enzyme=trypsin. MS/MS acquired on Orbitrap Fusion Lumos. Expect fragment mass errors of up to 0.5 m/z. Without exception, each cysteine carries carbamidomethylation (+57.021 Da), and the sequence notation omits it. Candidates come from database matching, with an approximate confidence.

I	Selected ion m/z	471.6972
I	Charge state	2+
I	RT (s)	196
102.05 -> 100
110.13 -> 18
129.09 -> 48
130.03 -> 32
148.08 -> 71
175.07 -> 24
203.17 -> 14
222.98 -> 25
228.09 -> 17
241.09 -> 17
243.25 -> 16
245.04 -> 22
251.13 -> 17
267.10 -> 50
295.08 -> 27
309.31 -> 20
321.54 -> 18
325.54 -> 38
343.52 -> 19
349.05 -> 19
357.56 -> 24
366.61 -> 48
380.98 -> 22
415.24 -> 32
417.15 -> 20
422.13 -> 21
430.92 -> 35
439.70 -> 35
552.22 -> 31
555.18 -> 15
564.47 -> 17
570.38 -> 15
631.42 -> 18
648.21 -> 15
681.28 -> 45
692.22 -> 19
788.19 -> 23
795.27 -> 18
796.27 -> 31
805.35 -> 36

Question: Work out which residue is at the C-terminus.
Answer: Glutamate (E).

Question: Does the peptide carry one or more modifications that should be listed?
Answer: Yes, this peptide carries oxidation on M1.

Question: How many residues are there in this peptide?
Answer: 7 amino acid residues.

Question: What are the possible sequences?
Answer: M[+15.9949]FKEENE, probable

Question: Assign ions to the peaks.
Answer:
y1	148.08
a2	267.10
b5	681.28
b4	552.22
b2	295.08
y2-NH3	245.04
y6 or b6	795.27
y5	648.21

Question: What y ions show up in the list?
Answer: y1 and y5.

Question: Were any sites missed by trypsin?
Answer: The number of missed sites is 1: after K3.

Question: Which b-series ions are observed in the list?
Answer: b2, b4 and b5.